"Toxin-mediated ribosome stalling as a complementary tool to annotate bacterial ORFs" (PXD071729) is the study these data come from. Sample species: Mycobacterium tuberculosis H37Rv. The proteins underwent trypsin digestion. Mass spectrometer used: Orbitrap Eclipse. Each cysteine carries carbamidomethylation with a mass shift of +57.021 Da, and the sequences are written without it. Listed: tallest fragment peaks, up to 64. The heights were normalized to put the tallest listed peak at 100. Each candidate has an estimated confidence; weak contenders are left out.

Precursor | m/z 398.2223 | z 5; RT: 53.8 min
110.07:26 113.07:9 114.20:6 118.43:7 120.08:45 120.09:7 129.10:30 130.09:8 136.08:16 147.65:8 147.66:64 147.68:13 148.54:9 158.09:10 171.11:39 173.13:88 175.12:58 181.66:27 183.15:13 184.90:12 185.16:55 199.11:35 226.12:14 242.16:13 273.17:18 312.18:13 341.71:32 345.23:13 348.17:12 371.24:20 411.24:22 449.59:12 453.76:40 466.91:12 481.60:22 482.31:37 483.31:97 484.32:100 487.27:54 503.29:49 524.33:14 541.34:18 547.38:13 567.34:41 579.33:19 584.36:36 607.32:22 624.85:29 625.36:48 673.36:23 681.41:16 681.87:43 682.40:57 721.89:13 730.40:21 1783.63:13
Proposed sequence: LVSLDPNDKVNGRPHGLR [99%]
Modifications: none | Chemical formula: C85H143N29O26 | Calculated mass: 1986.0759 Da | Matched intensity: 34% | Bond coverage: 9 of 17 | From protein: Glutamate synthase [NADPH] large chain (gltB, P96218) | Species: Mycobacterium tuberculosis | Order not fixed by the main ion series: L1-D5, N11-R13, P14-H15, G16-L17
Identified fragments: 110.07 = imm H | 158.09 = y1-NH3 | 175.12 = y1 | 185.16 = a2 | 345.23 = y3 | 453.76 = y8++ | 487.27 = y13+++ | 503.29 = y9++ | 567.34 = y10++ | 579.33 = y5 | 624.85 = y11++ | 625.36 = b6 | 673.36 = y12-NH3++ | 681.87 = y12++ | 721.89 = y13-NH3++ | 730.40 = y13++